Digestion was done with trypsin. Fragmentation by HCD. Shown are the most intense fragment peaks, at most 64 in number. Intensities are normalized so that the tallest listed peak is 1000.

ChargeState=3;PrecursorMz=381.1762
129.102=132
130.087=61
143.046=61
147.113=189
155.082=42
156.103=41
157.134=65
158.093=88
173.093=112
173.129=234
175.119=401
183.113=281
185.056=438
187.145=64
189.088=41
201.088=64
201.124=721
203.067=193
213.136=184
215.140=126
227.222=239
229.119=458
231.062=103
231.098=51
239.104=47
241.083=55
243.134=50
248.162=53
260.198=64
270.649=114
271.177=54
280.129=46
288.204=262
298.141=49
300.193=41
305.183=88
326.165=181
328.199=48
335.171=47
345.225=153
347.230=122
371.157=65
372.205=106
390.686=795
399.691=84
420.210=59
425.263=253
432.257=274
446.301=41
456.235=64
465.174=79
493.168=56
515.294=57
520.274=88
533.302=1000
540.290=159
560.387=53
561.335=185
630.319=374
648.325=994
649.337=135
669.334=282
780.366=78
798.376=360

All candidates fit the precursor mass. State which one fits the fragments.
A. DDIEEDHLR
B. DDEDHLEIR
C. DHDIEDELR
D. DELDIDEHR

A. Matched b and y ions: 12 for A, 4 for B, 2 for C and 3 for D.

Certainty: 0.99
Ions assigned: y_1 = 175.119 | y_2 = 288.204 | y_3 = 425.263 | y_3 2+ = 213.136 | y_4 = 540.290 | y_4 2+ = 270.649 | y_5 = 669.334 | y_5 2+ = 335.171 | y_6 = 798.376 | y_6 2+ = 399.691 | y_7 2+ = 456.235 | b_2 = 231.062 | y_1-NH3 = 158.093 | y_2-NH3 = 271.177 | y_5-H2O 2+ = 326.165 | y_6-H2O = 780.366 | y_6-H2O 2+ = 390.686 | a_2 = 203.067